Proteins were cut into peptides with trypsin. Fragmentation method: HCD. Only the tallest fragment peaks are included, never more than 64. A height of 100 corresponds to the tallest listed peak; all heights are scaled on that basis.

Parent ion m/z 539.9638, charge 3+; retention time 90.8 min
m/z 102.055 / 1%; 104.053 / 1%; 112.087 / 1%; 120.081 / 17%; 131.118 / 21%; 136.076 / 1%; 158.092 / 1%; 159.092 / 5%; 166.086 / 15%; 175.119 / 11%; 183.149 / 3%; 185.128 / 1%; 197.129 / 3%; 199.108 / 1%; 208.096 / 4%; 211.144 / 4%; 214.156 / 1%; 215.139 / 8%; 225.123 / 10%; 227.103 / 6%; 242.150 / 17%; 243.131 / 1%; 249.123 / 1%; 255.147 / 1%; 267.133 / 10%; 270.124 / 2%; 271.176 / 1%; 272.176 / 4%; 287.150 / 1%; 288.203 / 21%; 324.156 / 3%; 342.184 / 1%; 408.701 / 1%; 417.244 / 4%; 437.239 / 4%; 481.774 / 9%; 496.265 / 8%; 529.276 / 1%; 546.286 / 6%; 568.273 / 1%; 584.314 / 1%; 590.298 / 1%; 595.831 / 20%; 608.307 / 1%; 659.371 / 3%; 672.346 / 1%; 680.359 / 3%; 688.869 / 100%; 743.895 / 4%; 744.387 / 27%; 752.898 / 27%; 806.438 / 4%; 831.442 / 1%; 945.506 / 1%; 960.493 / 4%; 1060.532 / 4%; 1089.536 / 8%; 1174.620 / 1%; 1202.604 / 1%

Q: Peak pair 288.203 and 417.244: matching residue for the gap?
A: The separation is 129.041, consistent with glutamate (E) at residue mass 129.043.

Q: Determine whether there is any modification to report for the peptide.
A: No, nothing to report.

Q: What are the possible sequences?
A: IQWIDRFIEELR
Estimated probability: 99%
Other possibilities: -

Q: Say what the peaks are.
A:
ion	m/z
imm(E)	102.055
imm(R-NH3)	112.087
imm(F)	120.081
y1-NH3	158.092
imm(W)	159.092
y1	175.119
a2	214.156
int(IE-CO)	215.139
b2-NH3	225.123
b2	242.150
int(IE)	243.131
y2-NH3	271.176
y2	288.203
y3	417.244
y7(2+)	481.774
y4	546.286
y9(2+)	595.831
y5	659.371
y10-NH3(2+)	680.359
y10(2+)	688.869
y11-H2O(2+)	743.895
y11-NH3(2+)	744.387
y11(2+)	752.898
y6	806.438
y7-NH3	945.506
y8-NH3	1060.532